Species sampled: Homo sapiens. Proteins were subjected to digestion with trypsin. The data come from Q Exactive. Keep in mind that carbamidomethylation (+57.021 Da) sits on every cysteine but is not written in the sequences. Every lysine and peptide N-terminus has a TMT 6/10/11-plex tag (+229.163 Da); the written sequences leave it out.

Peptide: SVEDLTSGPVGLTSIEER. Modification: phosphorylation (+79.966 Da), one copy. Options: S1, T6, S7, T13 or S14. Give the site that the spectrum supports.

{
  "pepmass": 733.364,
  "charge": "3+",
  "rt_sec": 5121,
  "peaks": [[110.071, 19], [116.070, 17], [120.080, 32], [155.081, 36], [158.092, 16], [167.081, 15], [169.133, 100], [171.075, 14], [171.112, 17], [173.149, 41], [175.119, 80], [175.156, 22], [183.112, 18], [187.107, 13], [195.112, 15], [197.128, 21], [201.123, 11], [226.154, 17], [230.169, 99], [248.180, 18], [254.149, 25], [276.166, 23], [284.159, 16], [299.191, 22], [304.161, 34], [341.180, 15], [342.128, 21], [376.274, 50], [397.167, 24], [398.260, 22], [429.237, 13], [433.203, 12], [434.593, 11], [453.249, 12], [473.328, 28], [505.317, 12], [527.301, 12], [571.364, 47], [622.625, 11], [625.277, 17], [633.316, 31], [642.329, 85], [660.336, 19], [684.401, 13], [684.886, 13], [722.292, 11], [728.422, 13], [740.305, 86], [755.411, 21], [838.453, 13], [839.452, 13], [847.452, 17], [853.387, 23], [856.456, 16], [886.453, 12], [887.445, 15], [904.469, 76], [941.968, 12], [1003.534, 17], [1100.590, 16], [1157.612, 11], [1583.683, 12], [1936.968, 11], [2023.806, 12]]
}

Position of the modification: S1. Written out: S[Phospho]VEDLTSGPVGLTSIEER. b1 at 397.167, b4 at 740.305 and b5 at 853.387 can be explained by S1 but not by T6. The signal assigned to b1 at 397.167, b4 at 740.305 and b5 at 853.387 is compatible with S1 and not with S7. The signal assigned to b1 at 397.167, b4 at 740.305 and y8 at 904.469 is compatible with S1 and not with T13.

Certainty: 0.99
Identified fragments: int PV-CO at 169.133, whole tag at 230.169, b4 at 740.305, b4-H3PO4 at 642.329, y1 at 175.119, y8 at 904.469, int GP at 155.081, y2 at 304.161, y5 at 633.316, int GPV at 254.149, b1 at 397.167, b5 at 853.387, b2-H3PO4 at 398.260, int PV at 197.128, b5-H3PO4 at 755.411, int SI-H2O at 183.112, y9 at 1003.534, b3 at 625.277, y7 at 847.452, int GL at 171.112, b6-H3PO4 at 856.456, y1-NH3 at 158.092, y10 at 1100.590, int SGPV at 341.180, y8-NH3 at 887.445, y3 at 433.203, b3-H3PO4 at 527.301, y8-H2O at 886.453, int SI at 201.123, y11 at 1157.612, b4-H2O at 722.292